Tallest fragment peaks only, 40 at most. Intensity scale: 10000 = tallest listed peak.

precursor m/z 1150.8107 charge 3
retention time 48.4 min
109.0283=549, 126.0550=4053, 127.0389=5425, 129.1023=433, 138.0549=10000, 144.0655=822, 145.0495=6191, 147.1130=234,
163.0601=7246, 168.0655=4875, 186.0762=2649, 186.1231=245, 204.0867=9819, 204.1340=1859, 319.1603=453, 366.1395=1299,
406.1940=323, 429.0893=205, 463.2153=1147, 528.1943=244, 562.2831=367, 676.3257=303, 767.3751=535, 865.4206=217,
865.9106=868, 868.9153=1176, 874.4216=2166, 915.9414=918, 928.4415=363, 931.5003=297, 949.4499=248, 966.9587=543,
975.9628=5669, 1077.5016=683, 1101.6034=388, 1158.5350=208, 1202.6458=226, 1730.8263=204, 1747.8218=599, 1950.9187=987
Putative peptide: VDGN(+1702.58)C(+57.02)TGLRVNVGSDGK, very likely, 90%
Calculated mass: 3449.4132 Da | Mass error: -0.9 ppm | Bonds covered: 11 of 16 | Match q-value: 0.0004 | Observed mass: 3449.410 Da
Peaks accounted for:
109.0283=549 = ?, 126.0550=4053 = ?, 127.0389=5425 = ?, 129.1023=433 = y1-H2O, 138.0549=10000 = ox HexNAc fragment, 144.0655=822 = ox HexNAc fragment, 145.0495=6191 = ?, 147.1130=234 = y1,
163.0601=7246 = ?, 168.0655=4875 = ox HexNAc-2H2O, 186.0762=2649 = ox HexNAc-H2O, 186.1231=245 = y2-H2O, 204.0867=9819 = ox HexNAc, 204.1340=1859 = y2, 319.1603=453 = y3, 366.1395=1299 = ox HexHexNAc,
406.1940=323 = y4, 429.0893=205 = ?, 463.2153=1147 = y5, 528.1943=244 = ox Hex2HexNAc, 562.2831=367 = y6, 676.3257=303 = y7, 767.3751=535 = y15++, 865.4206=217 = ?,
865.9106=868 = ?, 868.9153=1176 = ?, 874.4216=2166 = Y0++, 915.9414=918 = ?, 928.4415=363 = ?, 931.5003=297 = y9, 949.4499=248 = ?, 966.9587=543 = ?,
975.9628=5669 = Y1++, 1077.5016=683 = Y2++, 1101.6034=388 = y11, 1158.5350=208 = Y3++, 1202.6458=226 = y12, 1730.8263=204 = ?, 1747.8218=599 = ?, 1950.9187=987 = Y1

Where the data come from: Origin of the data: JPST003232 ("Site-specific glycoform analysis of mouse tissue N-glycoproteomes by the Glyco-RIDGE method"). Sample from Mus musculus. Tissue proteins digested, glycopeptides enriched and desialylated (sialidase), optionally fractionated on ODS; analysed on monolithic column nanoLC with LTQ Orbitrap Velos, data-dependent HCD. Sample conditions: material: pancreas. Protein cleavage by trypsin. Instrument: LTQ Orbitrap Velos.